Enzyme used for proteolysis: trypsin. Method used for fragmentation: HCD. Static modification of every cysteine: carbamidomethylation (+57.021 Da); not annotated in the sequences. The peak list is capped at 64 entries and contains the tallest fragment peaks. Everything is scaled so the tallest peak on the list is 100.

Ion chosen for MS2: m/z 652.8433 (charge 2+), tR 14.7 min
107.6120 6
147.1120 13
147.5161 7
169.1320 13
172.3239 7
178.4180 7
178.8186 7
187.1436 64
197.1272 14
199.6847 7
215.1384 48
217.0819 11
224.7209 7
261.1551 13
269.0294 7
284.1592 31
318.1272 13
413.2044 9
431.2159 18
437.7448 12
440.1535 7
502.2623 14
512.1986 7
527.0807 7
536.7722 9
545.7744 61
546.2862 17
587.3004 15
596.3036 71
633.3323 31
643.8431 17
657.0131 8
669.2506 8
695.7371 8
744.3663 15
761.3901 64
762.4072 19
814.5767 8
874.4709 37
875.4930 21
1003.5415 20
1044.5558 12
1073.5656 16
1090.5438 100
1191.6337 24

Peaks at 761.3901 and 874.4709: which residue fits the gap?
Gap 113.0808: leucine or isoleucine (L/I), residue mass 113.0841.

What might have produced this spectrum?
LTSEIQSRENK
Posterior probability: 0.99

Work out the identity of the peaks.
147.1120 -> y1, 261.1551 -> y2, 633.3323 -> y5, 761.3901 -> y6, 874.4709 -> y7, 437.7448 -> y7^2, 502.2623 -> y8^2, 1090.5438 -> y9, 545.7744 -> y9^2, 596.3036 -> y10^2, 215.1384 -> b2, 431.2159 -> b4, 744.3663 -> y6-NH3, 536.7722 -> y9-H2O^2, 587.3004 -> y10-H2O^2, 197.1272 -> b2-H2O, 284.1592 -> b3-H2O, 413.2044 -> b4-H2O, 187.1436 -> a2, 643.8431 -> p-H2O^2, 217.0819 -> internal SE, 318.1272 -> internal TSE